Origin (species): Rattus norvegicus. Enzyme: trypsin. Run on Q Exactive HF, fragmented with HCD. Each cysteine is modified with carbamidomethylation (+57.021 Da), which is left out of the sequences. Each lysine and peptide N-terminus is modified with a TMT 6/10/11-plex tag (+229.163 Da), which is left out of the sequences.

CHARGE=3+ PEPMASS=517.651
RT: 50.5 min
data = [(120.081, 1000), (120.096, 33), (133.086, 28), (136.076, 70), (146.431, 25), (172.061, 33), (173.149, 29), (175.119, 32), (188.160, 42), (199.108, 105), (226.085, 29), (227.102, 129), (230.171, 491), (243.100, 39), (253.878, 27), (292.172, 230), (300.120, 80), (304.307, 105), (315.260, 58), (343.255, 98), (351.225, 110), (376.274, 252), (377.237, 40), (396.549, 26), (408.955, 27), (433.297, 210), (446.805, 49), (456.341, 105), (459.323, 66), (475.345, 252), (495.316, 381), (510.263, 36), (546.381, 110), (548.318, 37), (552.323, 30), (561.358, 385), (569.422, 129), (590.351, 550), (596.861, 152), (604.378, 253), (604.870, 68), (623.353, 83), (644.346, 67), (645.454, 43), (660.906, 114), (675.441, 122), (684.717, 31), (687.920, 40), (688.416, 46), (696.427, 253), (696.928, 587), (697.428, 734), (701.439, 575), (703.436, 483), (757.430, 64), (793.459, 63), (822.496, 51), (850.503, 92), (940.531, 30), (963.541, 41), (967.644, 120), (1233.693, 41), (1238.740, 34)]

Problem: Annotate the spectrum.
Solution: 120.08 = immonium F, 230.17 = tag ion, 351.23 = y(4)²⁺, 376.27 = y(1), 377.24 = b(1), 475.35 = y(2), 590.35 = b(3), 675.44 = a(4), 701.44 = y(4), 703.44 = b(4), 850.50 = b(5)

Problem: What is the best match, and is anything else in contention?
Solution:
1. FVNLFPEVK, probability 0.99

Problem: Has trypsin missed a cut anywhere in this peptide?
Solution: None.

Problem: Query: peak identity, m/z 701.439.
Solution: The peak at m/z 701.439 is y(4): the last 4 residues (PEVK), charge 1+.

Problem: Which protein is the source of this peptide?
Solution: AP-2 complex subunit alpha-2 (Ap2a2, P18484), residues 547 to 555.